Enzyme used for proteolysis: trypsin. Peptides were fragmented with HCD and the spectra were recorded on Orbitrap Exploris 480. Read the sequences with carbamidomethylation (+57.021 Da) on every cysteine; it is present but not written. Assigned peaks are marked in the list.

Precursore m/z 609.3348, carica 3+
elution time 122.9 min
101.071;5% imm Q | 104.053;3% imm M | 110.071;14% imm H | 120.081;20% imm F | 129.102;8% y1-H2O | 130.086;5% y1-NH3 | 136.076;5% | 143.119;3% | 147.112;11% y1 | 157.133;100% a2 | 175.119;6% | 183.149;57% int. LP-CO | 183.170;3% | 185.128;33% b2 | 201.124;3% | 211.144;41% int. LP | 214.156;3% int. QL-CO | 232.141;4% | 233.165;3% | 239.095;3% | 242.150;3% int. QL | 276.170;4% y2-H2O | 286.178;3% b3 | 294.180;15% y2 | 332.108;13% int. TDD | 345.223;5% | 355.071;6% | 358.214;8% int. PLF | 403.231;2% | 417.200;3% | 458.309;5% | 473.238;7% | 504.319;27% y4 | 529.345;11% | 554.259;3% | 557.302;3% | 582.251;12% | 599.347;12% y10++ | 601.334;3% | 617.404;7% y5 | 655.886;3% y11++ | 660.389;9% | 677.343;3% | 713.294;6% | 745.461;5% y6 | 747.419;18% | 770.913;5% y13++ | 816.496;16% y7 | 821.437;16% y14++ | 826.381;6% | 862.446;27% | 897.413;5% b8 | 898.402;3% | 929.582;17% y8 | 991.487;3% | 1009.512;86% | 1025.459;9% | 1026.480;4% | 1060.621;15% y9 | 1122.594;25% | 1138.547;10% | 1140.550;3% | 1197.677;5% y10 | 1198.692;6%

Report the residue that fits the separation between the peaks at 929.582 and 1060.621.
Measured gap 131.039 versus residue mass 131.040: a match to methionine (M).

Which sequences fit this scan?
ALTDDIHMLAQLPLFK, confident, 99%